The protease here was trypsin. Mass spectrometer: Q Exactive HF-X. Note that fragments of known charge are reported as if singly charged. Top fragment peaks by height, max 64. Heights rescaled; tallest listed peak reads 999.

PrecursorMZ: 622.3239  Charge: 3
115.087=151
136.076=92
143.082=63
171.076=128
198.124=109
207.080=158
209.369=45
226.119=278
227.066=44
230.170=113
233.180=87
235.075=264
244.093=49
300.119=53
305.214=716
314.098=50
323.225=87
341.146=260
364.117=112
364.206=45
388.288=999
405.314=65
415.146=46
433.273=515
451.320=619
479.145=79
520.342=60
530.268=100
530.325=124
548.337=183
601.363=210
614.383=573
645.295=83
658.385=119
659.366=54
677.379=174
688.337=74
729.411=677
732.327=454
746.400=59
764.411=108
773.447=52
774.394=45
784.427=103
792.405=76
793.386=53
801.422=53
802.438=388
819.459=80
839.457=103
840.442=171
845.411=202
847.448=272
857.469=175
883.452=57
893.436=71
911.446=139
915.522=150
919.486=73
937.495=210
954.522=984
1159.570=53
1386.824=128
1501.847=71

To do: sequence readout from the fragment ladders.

Precursor at m/z 622.3239 and 3+, hence neutral mass 1863.950 Da.

y ladder (C-terminus first), start = water + proton (19.018):
y1 451.320: +432.302 = K(+304.21)
y2 614.383: +163.063 = Y
y3 729.411: +115.028 = D
y4 857.469: +128.058 = Q
y5 954.522: +97.053 = P
y6 1386.824: +432.302 = K(+304.21)
y7 1501.847: +115.023 = D
Subtract the last y ion from the whole peptide (MH+): 363.11 = an unassigned stretch

Here is the b series, read from the N-terminus and starting from a proton (1.007):
b2 235.075: +234.068 = possibly M(+15.99) + S
b3 364.117: +129.042 = E
b4 479.145: +115.028 = D
b5 911.446: +432.301 = K(+304.21)

Combined: [gap 234.068]EDK[+304.2071]PQDYK[+304.2071]. These steps give only the mass of each gap.

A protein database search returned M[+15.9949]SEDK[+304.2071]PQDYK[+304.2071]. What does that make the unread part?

The gap of 234.068 is M[+15.9949]S, calculated 234.067.
Peptide mass: 1863.953 Da (calculated).

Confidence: 0.99
Ions assigned:
451.320 y1
614.383 y2
729.411 y3
857.469 y4
954.522 y5
1386.824 y6
1501.847 y7
235.075 b2
364.117 b3
479.145 b4
911.446 b5
839.457 y4-18
840.442 y4-17
937.495 y5-17
171.076 b2-64
300.119 b3-64
415.146 b4-64
847.448 b5-64
893.436 b5-18
207.080 a2
883.452 a5
341.146 internal-PQD
659.366 internal-EDK[+304.2071]-18
677.379 internal-EDK[+304.2071]
764.411 internal-SEDK[+304.2071]
773.447 internal-DK[+304.2071]PQ
136.076 imm(Y)
305.214 intact tag